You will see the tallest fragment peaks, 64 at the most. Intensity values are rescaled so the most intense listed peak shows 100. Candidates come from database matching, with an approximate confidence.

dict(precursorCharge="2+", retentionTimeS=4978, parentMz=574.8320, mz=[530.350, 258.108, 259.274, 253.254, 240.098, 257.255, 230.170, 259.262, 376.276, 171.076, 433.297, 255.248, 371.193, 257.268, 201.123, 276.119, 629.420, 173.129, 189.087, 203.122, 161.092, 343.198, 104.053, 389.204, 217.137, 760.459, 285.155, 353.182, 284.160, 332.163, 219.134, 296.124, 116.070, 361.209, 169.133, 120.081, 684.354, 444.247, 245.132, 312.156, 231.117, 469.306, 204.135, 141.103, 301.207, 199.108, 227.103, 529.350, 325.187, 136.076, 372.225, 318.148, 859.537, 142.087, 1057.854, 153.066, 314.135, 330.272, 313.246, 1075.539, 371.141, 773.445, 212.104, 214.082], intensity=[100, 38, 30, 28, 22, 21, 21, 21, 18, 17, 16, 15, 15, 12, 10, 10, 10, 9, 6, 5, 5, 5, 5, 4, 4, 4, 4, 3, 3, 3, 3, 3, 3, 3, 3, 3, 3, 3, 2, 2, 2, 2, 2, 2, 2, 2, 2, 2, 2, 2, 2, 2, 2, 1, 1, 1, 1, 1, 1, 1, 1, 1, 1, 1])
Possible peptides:
1. STSLMVPGK(+229.16), probability 0.99
PTMs: a TMT 6/10/11-plex tag on K9
Formula: C47[13C]4H90N11[15N]O15S
Theoretical neutral mass: 1147.6474 Da
Error: +1.8 ppm
Matched intensity: 58%
Cleavages seen: 7 of 8
Order not fixed by the main ion series: S1-T2
Identified fragments: 376.276 [y1], 433.297 [y2], 530.350 [y3], 629.420 [y4], 760.459 [y5], 189.087 [b2], 276.119 [b3], 389.204 [b4], 171.076 [b2-H2O], 258.108 [b3-H2O], 371.193 [b4-H2O], 161.092 [a2], 361.209 [a4], 173.129 [int SL-CO], 201.123 [int SL], 203.122 [int MV-CO], 217.137 [int LM-CO], 231.117 [int MV], 245.132 [int LM], 332.163 [int SLM], 104.053 [M immonium], 230.170 [tag ion]

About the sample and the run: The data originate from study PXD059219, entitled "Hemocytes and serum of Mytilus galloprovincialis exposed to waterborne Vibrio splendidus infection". Species sampled: Mytilus galloprovincialis. The sample: run type: fraction series; material: hemocytes; tmt mix: 5 control and 5 Vibrio splendidus infected pools; fraction: high pH fraction 4. Digestion: trypsin. The mass spectrometer used for acquisition was LTQ Orbitrap Elite.